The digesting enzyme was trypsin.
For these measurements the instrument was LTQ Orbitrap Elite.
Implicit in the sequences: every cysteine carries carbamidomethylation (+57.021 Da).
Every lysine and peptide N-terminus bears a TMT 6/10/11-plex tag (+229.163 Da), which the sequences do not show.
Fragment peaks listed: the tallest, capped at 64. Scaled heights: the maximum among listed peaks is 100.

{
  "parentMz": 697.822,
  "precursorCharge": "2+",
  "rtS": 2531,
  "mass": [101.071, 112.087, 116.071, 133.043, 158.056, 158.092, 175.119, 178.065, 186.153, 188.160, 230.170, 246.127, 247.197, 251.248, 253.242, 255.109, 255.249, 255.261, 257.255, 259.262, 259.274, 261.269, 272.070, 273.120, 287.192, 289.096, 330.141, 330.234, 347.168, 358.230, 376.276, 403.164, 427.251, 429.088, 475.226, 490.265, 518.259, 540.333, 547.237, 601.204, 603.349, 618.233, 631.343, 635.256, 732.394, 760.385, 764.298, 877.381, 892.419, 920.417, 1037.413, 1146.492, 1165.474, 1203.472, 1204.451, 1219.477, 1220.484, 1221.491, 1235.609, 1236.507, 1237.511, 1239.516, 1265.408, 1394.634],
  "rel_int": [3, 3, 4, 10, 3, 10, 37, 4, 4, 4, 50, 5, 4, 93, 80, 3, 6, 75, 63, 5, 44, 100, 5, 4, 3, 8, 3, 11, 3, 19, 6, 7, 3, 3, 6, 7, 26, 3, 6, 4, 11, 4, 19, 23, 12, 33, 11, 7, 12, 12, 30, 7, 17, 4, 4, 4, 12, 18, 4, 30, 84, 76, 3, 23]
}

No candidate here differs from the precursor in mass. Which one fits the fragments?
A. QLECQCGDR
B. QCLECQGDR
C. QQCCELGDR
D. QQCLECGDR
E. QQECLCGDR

QCLECQGDR, candidate B. b and y ions that find a matching peak: 6 for A, 12 for B, 4 for C, 4 for D and 4 for E.

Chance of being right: 0.99
Interpreted peaks: 101.071 (immonium Q) | 112.087 (immonium R-17) | 133.043 (immonium C(cam)) | 158.092 (y1-17) | 175.119 (y1) | 230.170 (intact tag) | 273.120 (y2-17) | 330.141 (y3-17) | 330.234 (a1) | 347.168 (y3) | 358.230 (b1) | 403.164 (internal-CLE) | 475.226 (y4) | 490.265 (a2) | 518.259 (b2) | 603.349 (a3) | 618.233 (y5-17) | 631.343 (b3) | 635.256 (y5) | 732.394 (a4) | 760.385 (b4) | 764.298 (y6) | 877.381 (y7) | 892.419 (a5) | 920.417 (b5) | 1037.413 (y8) | 1394.634 (prec)